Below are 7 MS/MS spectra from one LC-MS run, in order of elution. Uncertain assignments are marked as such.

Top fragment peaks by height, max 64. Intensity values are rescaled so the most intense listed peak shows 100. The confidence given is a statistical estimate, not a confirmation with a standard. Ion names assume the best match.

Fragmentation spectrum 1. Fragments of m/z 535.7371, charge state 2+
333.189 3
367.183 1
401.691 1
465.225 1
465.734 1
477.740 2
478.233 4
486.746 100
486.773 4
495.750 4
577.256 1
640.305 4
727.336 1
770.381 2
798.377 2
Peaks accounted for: 333.189 -> y3, 367.183 -> y6++, 401.691 -> y7-H3PO4++, 486.746 -> prec-H3PO4++, 577.256 -> y5, 640.305 -> b6-H3PO4, 727.336 -> b7-H3PO4, 798.377 -> b8-H3PO4
Candidate: AVS(+79.97)REDSAR (98%)
Modified residues: phosphorylation on S3
Chemical formula: C38H68N15O19P
Intensity explained: 86%
Neutral mass: 1069.460 Da

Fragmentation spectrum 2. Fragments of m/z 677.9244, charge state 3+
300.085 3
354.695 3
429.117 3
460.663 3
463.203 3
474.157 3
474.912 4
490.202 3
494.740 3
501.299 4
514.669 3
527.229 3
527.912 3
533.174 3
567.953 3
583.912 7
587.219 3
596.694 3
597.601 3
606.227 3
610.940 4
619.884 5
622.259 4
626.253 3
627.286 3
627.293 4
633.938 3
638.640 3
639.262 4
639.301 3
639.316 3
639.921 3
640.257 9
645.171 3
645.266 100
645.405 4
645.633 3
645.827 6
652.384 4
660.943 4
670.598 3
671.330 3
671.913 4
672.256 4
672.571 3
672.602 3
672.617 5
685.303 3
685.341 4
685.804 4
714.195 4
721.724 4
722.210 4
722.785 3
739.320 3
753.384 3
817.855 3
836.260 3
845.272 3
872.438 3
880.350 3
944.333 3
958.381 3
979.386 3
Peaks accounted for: 300.085 -> b3-H3PO4, 429.117 -> b4-H3PO4, 474.157 -> b8-H3PO4++, 501.299 -> y5, 583.912 -> y16+++, 622.259 -> y17+++, 627.293 -> y12++, 645.171 -> b10++, 645.266 -> prec-H3PO4+++, 671.913 -> prec-H2O+++, 672.256 -> prec-NH3+++, 721.724 -> b12-H2O++, 722.210 -> b12-NH3++, 817.855 -> y15++, 836.260 -> b15-H2O++, 845.272 -> b15++, 872.438 -> y9
Candidate: S(+79.97)DDEHDEHDENGATGPVK (65%)
Neutral mass: 2030.751 Da

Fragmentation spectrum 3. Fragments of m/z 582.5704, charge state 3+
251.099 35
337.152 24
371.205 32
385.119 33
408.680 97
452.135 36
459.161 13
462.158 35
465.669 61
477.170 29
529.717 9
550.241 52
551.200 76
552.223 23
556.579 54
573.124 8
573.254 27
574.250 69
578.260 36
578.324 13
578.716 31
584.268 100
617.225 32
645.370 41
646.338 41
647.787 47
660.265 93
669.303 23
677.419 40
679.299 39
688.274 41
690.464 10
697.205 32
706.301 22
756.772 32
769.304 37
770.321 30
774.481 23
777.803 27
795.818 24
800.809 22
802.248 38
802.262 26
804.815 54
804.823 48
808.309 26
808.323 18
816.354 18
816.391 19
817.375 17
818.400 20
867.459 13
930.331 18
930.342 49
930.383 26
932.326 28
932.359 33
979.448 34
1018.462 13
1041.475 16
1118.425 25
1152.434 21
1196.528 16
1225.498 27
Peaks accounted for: 408.680 -> b6++, 452.135 -> b3, 459.161 -> y3-H2O, 465.669 -> y6++, 477.170 -> y3, 529.717 -> y7++, 551.200 -> b4, 578.716 -> b8++, 647.787 -> y9++, 697.205 -> PY(+79.97)LY(+79.97) internal, 756.772 -> b10++, 769.304 -> y10++, 795.818 -> y11-H2O++, 804.815 -> y11++, 816.354 -> b6, 930.342 -> y6
Candidate: HAY(+79.97)VHKPY(+79.97)LY(+79.97)SK (99%)
Modified residues: phosphorylation on Y3, phosphorylation on Y8 and phosphorylation on Y10
Chemical formula: C73H107N18O26P3
Intensity explained: 30%
Neutral mass: 1744.689 Da

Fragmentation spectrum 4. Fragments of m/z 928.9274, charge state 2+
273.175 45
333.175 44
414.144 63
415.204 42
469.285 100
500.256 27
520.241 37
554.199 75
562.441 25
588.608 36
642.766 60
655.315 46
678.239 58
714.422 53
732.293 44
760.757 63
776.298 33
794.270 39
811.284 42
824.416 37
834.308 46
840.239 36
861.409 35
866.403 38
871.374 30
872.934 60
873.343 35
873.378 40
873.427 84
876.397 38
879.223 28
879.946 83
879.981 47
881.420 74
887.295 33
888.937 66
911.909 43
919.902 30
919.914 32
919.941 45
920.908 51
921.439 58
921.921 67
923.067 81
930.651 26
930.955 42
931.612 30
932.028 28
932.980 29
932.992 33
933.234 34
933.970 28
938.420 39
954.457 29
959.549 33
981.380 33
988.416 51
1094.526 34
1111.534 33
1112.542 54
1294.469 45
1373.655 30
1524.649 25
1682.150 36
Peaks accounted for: 333.175 -> y3, 469.285 -> b5, 824.416 -> b8, 879.946 -> prec-H3PO4++, 919.914 -> prec-H2O++, 1094.526 -> b11-NH3, 1111.534 -> b11, 1524.649 -> b14
Candidate: RLGAAPEEESAY(+79.97)VAGEK (25%); RLGAAPEEES(+79.97)AYVAGEK (15%)
Neutral mass: 1855.840 Da

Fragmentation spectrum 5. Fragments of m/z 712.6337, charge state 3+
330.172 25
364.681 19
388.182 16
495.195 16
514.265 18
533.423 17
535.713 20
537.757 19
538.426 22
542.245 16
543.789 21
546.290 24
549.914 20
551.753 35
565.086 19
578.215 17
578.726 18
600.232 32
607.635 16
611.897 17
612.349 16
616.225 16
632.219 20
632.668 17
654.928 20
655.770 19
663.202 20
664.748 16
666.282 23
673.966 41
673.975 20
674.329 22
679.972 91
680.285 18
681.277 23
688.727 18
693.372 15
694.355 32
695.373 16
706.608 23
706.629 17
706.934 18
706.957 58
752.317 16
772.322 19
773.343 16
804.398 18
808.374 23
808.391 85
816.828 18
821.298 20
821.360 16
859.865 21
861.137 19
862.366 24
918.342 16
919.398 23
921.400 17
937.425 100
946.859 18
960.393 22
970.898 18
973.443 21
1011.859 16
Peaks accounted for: 535.713 -> b8++, 546.290 -> y5, 600.232 -> b9++, 655.770 -> y11++, 664.748 -> b10++, 679.972 -> prec-H3PO4+++, 680.285 -> y16+++, 706.629 -> prec-H2O+++, 706.957 -> prec-NH3+++, 808.391 -> y7, 919.398 -> y8-H2O, 937.425 -> y8
Candidate: PY(+79.97)RIESDEEEDFENVGK (20%); PYRIES(+79.97)DEEEDFENVGK (10%)
Neutral mass: 2134.879 Da

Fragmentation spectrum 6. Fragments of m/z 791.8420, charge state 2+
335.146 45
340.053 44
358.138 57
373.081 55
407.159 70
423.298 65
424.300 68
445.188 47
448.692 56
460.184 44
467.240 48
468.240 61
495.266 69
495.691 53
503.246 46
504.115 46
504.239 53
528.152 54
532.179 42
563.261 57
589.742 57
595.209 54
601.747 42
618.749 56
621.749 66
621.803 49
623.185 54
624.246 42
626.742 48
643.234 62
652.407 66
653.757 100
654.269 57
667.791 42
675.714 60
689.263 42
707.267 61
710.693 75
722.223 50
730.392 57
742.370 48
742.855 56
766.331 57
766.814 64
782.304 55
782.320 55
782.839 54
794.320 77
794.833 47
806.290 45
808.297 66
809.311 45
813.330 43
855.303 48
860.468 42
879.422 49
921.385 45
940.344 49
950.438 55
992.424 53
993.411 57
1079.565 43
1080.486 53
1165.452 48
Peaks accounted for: -
Candidate: none found
Neutral mass: 1581.669 Da

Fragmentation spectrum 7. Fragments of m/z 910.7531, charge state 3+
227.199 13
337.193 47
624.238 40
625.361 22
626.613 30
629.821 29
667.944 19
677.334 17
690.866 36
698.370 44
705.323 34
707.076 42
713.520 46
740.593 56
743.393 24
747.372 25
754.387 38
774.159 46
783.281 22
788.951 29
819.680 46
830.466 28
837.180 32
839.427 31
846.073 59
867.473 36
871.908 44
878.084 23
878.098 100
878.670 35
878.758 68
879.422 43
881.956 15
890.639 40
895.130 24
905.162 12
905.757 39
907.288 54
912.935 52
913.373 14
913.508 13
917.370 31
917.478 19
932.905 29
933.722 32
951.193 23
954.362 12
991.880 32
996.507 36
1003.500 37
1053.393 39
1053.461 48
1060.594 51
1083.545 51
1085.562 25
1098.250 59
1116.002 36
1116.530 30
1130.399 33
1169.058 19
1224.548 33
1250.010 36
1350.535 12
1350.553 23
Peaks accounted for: 690.866 -> y12++, 754.387 -> y6, 839.427 -> y15++, 867.473 -> y7, 878.098 -> prec-H3PO4+++, 996.507 -> y8, 1003.500 -> y18++, 1053.393 -> b9, 1053.461 -> b19++, 1083.545 -> y9, 1350.535 -> b12
Candidate: T(+79.97)RQDGSQEAPEAPLSSELEPFHPK (60%); TRQDGS(+79.97)QEAPEAPLSSELEPFHPK (20%)
Neutral mass: 2729.237 Da

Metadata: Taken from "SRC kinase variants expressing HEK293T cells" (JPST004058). Source species: Homo sapiens. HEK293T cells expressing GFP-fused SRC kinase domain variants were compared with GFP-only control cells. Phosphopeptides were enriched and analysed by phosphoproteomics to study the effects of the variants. Experimental condition: strain: HEK293T; material: cell lysate; extract: TiO2 phosphopeptide enrichment. Digestion was done with trypsin.